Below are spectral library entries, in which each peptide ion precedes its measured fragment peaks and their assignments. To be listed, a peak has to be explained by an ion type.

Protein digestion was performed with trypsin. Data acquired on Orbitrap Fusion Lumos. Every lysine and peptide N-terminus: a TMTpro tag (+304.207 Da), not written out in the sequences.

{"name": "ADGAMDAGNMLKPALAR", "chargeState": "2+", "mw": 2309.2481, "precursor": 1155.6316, "ions": [[175.118, 18, "y1"], [305.214, 23, "tag ion"], [348.256, 16, "a1"], [376.251, 49, "b1"], [491.277, 95, "b2"], [510.301, 8, "y5-NH3"], [527.329, 100, "y5"], [548.300, 14, "b3"], [591.343, 13, "a4"], [619.335, 39, "b4"], [723.431, 17, "y11++"], [723.935, 21, "y11++ isotope"], [750.378, 9, "b5"], [865.403, 82, "b6"], [892.470, 20, "b12++"], [892.967, 29, "b12++ isotope"], [910.490, 14, "y15++"], [936.439, 15, "b7"], [959.630, 18, "y6"], [960.637, 18, "y6 isotope"], [1072.720, 13, "y7"], [1107.501, 15, "b9"], [1147.118, 58, "parent-NH3++"], [1238.542, 9, "b10"], [1317.805, 16, "y9"], [1374.829, 17, "y10"], [1375.824, 22, "y10 isotope"], [1428.834, 15, "y11-NH3"], [1445.856, 68, "y11"], [1446.857, 100, "y11 isotope"], [1691.929, 11, "y13"], [1819.988, 43, "y15"], [1935.024, 13, "y16"], [1936.012, 25, "y16 isotope"]]}
Assignment confidence: firm